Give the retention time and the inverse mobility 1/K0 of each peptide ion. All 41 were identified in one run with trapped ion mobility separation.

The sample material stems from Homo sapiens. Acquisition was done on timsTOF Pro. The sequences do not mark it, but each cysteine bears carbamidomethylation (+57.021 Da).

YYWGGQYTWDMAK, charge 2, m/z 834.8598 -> 1/K0 1.069, RT 69.4 min
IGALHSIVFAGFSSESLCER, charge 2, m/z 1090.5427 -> 1/K0 1.234, RT 75.3 min
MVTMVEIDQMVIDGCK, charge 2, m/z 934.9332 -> 1/K0 1.122, RT 86.5 min
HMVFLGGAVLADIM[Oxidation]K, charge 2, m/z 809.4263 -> 1/K0 1.062, RT 74.8 min
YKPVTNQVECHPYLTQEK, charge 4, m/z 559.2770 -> 1/K0 0.854, RT 34.7 min
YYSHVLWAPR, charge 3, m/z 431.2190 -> 1/K0 0.764, RT 44.5 min
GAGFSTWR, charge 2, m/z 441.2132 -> 1/K0 0.783, RT 36.2 min
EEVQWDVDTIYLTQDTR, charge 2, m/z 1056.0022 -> 1/K0 1.208, RT 77.9 min
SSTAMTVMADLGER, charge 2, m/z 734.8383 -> 1/K0 1.023, RT 60.4 min
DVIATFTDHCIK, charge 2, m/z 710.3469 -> 1/K0 0.997, RT 55.2 min
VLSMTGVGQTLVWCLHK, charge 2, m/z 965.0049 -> 1/K0 1.258, RT 77.2 min
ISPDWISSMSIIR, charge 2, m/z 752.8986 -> 1/K0 0.993, RT 85.7 min
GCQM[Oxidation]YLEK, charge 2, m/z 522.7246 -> 1/K0 0.871, RT 21.2 min
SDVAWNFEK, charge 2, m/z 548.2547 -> 1/K0 0.850, RT 47.8 min
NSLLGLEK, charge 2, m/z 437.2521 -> 1/K0 0.799, RT 42.4 min
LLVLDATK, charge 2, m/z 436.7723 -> 1/K0 0.827, RT 47.5 min
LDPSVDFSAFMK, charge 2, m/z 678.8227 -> 1/K0 0.954, RT 80.2 min
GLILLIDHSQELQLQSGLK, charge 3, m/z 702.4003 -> 1/K0 0.968, RT 79.2 min
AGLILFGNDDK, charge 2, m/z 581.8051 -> 1/K0 0.916, RT 63.0 min
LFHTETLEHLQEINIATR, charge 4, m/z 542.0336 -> 1/K0 0.869, RT 63.1 min
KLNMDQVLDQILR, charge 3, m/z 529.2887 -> 1/K0 0.774, RT 82.3 min
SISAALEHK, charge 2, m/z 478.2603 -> 1/K0 0.844, RT 21.2 min
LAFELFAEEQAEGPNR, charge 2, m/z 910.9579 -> 1/K0 1.118, RT 75.7 min
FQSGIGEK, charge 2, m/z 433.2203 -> 1/K0 0.778, RT 21.4 min
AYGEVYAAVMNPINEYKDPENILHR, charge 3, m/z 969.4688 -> 1/K0 1.137, RT 78.1 min
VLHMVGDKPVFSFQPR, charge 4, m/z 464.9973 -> 1/K0 0.843, RT 56.1 min
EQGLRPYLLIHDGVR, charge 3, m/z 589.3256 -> 1/K0 0.888, RT 52.9 min
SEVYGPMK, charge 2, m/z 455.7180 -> 1/K0 0.783, RT 26.5 min
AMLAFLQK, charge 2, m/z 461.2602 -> 1/K0 0.809, RT 59.8 min
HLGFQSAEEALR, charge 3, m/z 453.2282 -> 1/K0 0.785, RT 45.1 min
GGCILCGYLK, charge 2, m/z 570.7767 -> 1/K0 0.904, RT 54.8 min
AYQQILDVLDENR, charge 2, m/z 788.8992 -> 1/K0 1.042, RT 73.7 min
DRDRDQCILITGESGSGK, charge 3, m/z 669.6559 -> 1/K0 0.852, RT 32.7 min
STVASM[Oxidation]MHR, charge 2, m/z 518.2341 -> 1/K0 0.846, RT 12.4 min
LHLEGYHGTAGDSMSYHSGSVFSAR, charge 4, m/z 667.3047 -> 1/K0 0.939, RT 46.5 min
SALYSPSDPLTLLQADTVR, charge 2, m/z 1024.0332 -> 1/K0 1.202, RT 88.6 min
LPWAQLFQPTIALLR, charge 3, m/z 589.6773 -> 1/K0 0.857, RT 106.5 min
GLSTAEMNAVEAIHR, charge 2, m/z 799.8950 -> 1/K0 1.098, RT 50.6 min
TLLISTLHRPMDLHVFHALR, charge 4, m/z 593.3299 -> 1/K0 0.907, RT 66.3 min
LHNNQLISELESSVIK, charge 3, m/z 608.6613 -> 1/K0 0.833, RT 72.4 min
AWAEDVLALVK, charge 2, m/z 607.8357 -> 1/K0 0.950, RT 86.1 min